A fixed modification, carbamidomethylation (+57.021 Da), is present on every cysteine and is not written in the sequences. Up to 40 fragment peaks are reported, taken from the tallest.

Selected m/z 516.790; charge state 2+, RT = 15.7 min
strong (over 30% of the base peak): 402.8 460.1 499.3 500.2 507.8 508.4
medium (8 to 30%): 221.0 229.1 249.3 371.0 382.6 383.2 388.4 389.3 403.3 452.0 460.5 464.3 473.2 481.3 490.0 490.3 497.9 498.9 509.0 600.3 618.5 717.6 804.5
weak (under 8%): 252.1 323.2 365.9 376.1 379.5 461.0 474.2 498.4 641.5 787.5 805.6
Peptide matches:
  IDSVKNTQK: 0.99
Modifications: none
Chemical formula: C43H77N13O16
Monoisotopic mass: 1031.5611 Da
Explained intensity: 42%
Bonds covered: 6 of 8
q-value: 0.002
Observed mass: 1031.565 Da
Residues the ladder does not order: T7-K9
Peak assignments: 376.1 (y3) | 490.3 (y4) | 618.5 (y5) | 717.6 (y6) | 804.5 (y7) | 402.8 (y7^2) | 460.1 (y8^2) | 229.1 (b2) | 473.2 (y4-NH3) | 600.3 (y5-H2O) | 787.5 (y7-NH3) | 507.8 (parent-H2O^2) | 805.6 (y7 13C)

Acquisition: Sample source (organism): Arabidopsis thaliana. The sample: strain: Col-0; material: seedlings; time: 12 days growth; extract: Strep-Tactin affinity purification of TST-AGO1 complexes. Enzymatic digestion was performed using trypsin. Instrument: Orbitrap Fusion; fragmentation: CID. Fragment m/z values are accurate only to about 0.5.